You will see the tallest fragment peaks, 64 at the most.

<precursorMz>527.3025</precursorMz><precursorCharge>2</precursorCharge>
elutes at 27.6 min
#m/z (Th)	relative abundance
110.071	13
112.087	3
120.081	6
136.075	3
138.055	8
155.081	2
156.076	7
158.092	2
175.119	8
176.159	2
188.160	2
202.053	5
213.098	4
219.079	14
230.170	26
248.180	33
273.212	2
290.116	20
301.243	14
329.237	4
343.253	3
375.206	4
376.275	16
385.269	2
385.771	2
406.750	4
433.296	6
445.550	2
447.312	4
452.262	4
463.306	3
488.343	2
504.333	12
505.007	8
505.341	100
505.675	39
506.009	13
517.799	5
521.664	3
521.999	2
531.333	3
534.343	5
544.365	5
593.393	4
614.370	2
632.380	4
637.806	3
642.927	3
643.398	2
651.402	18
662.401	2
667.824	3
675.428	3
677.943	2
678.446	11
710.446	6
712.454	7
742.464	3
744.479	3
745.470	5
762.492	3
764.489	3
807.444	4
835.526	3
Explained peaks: {"120.081": "Imm-F", "155.081": "b2-CH4SO", "219.079": "b2", "230.170": "tag ion", "290.116": "b3", "376.275": "y1", "447.312": "y2", "504.333": "y3", "651.402": "y4", "764.489": "y5", "835.526": "y6"}
Top hit: AM[Oxidation]AIFGAK[TMT6plex]
Probability: 99%
Other contenders: none found
Formula: C45[13C]4H81N10[15N]O12S | Theoretical neutral mass: 1052.5891 Da | Precursor error: +1.2 ppm | Explained intensity: 24% | Bond coverage: 6 of 7 | Taxon: Oceanidesulfovibrio marinus | Residues the ladder does not order: A1-M2

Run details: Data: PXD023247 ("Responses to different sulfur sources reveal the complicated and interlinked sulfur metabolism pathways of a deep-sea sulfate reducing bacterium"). Species of origin: Oceanidesulfovibrio marinus. Recorded for this sample: run type: fraction series; strain: CS1; material: cells. Digestion enzyme: trypsin. Spectra were acquired by HCD fragmentation; the instrument was Q Exactive Plus.